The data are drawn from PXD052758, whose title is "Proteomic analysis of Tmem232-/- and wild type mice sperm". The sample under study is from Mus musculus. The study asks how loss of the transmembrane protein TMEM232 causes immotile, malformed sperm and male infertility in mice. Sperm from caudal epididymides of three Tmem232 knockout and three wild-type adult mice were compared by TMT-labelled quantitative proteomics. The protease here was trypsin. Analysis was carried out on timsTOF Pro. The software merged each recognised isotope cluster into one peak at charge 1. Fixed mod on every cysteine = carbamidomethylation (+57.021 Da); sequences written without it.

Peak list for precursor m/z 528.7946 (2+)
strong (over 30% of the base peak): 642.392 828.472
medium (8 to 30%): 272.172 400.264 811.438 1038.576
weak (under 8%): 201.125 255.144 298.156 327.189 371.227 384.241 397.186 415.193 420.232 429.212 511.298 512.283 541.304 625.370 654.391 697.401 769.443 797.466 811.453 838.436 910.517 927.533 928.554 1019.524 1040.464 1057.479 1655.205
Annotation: 272.172 = y2 +PR, 400.264 = y3 +K, 642.392 = y5 +LE, 828.472 = y6 +W, 927.533 = y7 +V, 415.193 = b3 +EVW, 255.144 = y2-NH3, 511.298 = y4-H2O, 512.283 = y4-NH3, 625.370 = y5-NH3, 811.453 = y6-NH3, 910.517 = y7-NH3, 397.186 = b3-H2O, 201.125 = a2, 371.227 = int(LEK), 429.212 = int(WLE)
First choice: EVWLEKPR
Match confidence: firm, 99%
Calculated mass: 1055.5764 Da; Error: -1.6 ppm; Share of listed intensity explained: 82%; Neutral mass: 1055.575 Da; Order not shown by the fragments: L4-E5, P7-R8